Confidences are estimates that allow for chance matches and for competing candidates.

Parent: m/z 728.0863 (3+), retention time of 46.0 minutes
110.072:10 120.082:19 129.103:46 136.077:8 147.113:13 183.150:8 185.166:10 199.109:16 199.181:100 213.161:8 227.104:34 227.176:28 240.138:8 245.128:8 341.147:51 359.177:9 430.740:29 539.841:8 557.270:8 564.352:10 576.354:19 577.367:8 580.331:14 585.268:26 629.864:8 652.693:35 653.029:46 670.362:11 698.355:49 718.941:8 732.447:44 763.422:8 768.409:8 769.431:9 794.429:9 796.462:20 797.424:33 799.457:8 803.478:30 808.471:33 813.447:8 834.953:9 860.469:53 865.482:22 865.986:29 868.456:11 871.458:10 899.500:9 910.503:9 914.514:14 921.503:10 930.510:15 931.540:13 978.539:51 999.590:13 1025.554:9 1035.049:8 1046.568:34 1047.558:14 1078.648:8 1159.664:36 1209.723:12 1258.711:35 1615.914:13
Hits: {"ILPENPFIVLDQAGVGKLMK": "99%"}
Elemental formula: C101H168N24O27S
Mass error: +6.4 ppm
Backbone bonds with an ion: 11 of 19
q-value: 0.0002
Protein: Pyruvate, phosphate dikinase (SAMN02745219_00017, A0A1M6A5N3)
Measured neutral mass: 2181.237 Da
Fragment annotation: 120.082 = immonium F, 129.103 = y1-H2O, 147.113 = y1, 185.166 = int IV-CO, 199.109 = int PE-CO, 199.181 = a2, 213.161 = int IV, 227.104 = int PE, 227.176 = b2, 245.128 = int PF, 341.147 = int PEN, 576.354 = y5, 580.331 = y11^2+, 585.268 = int PENPF, 629.864 = y12^2+, 652.693 = y18^3+, 653.029 = y18^3+ 13C, 698.355 = int PENPFI, 732.447 = y7, 799.457 = y15-H2O^2+, 803.478 = y8, 808.471 = y15^2+, 865.482 = y16^2+, 865.986 = y16^2+ 13C, 914.514 = y9-NH3, 921.503 = y17-NH3^2+, 931.540 = y9, 978.539 = y18^2+, 1046.568 = y10, 1159.664 = y11, 1258.711 = y12, 1615.914 = y15

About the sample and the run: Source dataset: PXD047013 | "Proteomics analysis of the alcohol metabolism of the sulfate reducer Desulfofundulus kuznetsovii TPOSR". Species sampled: Desulfofundulus sp. TPOSR. Recorded for this sample: strain: TPOSR (DSM 110707); genome: GCF_011393055.1; material: cells; treatment: lactate (20 mM) as electron donor; time: mid-exponential phase. The protein sample was treated with trypsin for digestion. The instrument was Orbitrap Exploris 480, and the fragmentation method was HCD.